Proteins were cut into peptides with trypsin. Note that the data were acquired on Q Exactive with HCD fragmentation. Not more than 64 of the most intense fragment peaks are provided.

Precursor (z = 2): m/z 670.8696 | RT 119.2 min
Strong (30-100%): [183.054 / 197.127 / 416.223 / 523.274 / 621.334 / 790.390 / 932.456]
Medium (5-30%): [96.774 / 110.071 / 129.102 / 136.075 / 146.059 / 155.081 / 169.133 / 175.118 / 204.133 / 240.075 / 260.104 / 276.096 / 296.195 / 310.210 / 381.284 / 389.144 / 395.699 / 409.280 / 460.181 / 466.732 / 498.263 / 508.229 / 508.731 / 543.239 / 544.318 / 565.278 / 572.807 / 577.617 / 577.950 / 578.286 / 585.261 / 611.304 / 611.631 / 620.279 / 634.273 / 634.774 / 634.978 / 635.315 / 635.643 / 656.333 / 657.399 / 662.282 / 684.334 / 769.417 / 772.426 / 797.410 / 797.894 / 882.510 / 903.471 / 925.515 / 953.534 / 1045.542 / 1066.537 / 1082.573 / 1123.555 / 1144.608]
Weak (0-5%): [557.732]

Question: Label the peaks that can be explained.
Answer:
175.118  y1
416.223  y4
544.318  y5
657.399  y6
772.426  y7
932.456  y8
466.732  y8²⁺
1045.542  y9
523.274  y9²⁺
1144.608  y10
572.807  y10²⁺
621.334  y11²⁺
197.127  b2
296.195  b3
409.280  b4
684.334  b6
925.515  b8
169.133  a2
381.284  a4
310.210  int. PVI
389.144  int. IC[Carbamidomethyl]D

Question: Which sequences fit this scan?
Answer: VPVIC[Carbamidomethyl]DLKPSGR (0.99)

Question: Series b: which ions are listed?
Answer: b2, b3, b4, b6 and b8.

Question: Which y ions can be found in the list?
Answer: y1, y4, y5, y6, y7, y8, y9, y10 and y11.

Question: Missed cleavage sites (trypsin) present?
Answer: Count: 0.